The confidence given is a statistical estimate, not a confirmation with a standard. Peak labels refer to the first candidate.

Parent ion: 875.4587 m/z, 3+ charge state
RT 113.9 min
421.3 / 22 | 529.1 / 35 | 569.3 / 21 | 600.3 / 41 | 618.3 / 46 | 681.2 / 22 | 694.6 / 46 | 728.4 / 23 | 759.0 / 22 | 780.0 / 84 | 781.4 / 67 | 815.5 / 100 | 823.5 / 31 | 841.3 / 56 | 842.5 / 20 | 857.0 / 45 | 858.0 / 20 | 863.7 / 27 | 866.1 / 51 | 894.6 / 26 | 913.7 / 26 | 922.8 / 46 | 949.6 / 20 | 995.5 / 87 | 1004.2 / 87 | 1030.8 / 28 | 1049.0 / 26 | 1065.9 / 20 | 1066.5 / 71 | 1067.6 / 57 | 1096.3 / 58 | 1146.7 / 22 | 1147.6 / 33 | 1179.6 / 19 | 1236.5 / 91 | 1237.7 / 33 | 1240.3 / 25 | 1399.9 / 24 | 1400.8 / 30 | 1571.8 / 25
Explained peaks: 618.3 (y6), 781.4 (y7 +Y), 894.6 (y8 +I), 995.5 (y9 +T), 1066.5 (y10 +A), 1179.6 (y11 +L), 1236.5 (y12 +G), 1399.9 (y13 +Y), 1571.8 (y15 +TA), 1049.0 (y20(2+)), 529.1 (b5), 600.3 (b6 +A), 728.4 (b7 +K), 841.3 (b8 +L), 421.3 (b8(2+)), 694.6 (b13(2+)), 780.0 (b15(2+) +GL), 815.5 (b16(2+) +A), 866.1 (b17(2+) +T), 922.8 (b18(2+) +I), 1004.2 (b19(2+) +Y), 1096.3 (b21(2+) +AI), 1146.7 (b22(2+) +T), 759.0 (b22-H2O(3+) or b22-NH3(3+)), 913.7 (b18-H2O(2+) or b18-NH3(2+)), 1030.8 (b20-H2O(2+) or b20-NH3(2+)), 842.5 (b8+i), 1067.6 (y10+i), 1237.7 (y12+i)
Candidate: GRDAEAKLPDTAYGLATIYAITGEK, probability 99%
Molecular formula: C116H186N30O39 | Precursor error: +1.9 ppm | Intensity explained: 82% | Backbone bonds with an ion: 15 of 24 | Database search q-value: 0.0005 | Neutral mass: 2623.354 Da

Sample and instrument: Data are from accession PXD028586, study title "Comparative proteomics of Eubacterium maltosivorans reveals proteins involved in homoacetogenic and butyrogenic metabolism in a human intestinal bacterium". The specimen is from Eubacterium maltosivorans. Sample details: material: cells; time: late exponential phase. Enzyme: trypsin. Acquisition details: instrument LTQ Orbitrap, fragmentation CID. Fragment tolerance: 0.5 m/z.